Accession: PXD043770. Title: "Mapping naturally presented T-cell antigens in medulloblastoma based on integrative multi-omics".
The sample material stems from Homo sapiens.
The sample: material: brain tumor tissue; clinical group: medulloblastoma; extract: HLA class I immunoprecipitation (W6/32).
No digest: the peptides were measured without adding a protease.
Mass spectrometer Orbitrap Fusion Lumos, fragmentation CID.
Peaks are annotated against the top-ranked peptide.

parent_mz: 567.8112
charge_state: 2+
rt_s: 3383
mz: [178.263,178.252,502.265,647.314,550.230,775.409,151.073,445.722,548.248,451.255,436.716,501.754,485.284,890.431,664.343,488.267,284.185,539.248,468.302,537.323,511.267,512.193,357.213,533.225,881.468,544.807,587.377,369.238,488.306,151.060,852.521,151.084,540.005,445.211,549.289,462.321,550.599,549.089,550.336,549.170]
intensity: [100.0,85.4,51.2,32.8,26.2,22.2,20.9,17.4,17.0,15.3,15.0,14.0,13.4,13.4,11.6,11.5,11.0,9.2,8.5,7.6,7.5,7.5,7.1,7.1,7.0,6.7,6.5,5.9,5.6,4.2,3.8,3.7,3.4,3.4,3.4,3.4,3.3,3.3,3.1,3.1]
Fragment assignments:
mz,ion
488.306,y4
587.377,y5
548.248,b4
647.314,b5
775.409,b6
890.431,b7
445.722,b7^2+
502.265,b8^2+
436.716,b7-18^2+
357.213,internal EVK
Match: RDFEVKDLL (confidence 99%)
Modifications: none; Chemical formula: C51H83N13O16; Calculated monoisotopic mass: 1133.6081 Da; Bonds covered: 5 of 8; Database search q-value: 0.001; Taxon: Homo sapiens; Observed mass: 1133.608 Da; Stretches of unproven order: R1-E4